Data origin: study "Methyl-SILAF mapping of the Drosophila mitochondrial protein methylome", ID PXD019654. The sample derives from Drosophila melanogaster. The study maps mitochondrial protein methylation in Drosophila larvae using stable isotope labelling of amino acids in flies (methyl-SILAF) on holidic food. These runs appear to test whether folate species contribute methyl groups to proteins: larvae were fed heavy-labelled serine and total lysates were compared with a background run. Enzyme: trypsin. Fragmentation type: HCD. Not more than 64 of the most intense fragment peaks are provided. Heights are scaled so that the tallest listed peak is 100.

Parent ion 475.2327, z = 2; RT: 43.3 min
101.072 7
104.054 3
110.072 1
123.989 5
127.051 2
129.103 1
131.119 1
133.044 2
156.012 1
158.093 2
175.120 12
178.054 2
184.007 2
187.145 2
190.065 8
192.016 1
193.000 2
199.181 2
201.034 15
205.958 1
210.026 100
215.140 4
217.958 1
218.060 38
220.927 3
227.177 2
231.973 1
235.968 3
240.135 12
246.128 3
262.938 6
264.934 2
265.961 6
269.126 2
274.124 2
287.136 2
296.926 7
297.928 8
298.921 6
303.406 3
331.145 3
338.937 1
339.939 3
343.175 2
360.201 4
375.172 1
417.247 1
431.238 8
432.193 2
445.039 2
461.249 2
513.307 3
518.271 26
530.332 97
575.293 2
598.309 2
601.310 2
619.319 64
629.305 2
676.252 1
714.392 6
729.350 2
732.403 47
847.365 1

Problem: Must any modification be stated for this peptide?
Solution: Yes, it bears carbamidomethylation on C2.

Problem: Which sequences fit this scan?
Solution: GC[+57.0215]LTSANAR
Estimated probability: 99%
Other contenders: none found

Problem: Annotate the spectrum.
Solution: 175.120: y1, 360.201: y3, 431.238: y4, 518.271: y5, 619.319: y6, 732.403: y7, 218.060: b2, 331.145: b3, 432.193: b4, 158.093: y1-NH3, 343.175: y3-NH3, 601.310: y6-H2O, 714.392: y7-H2O, 190.065: a2, 375.172: internal-C[+57.0215]LT, 133.044: imm(C(cam))

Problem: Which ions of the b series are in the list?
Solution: b2, b3 and b4.

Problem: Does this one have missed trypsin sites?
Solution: None.

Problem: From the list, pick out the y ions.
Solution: y1, y3, y4, y5, y6 and y7.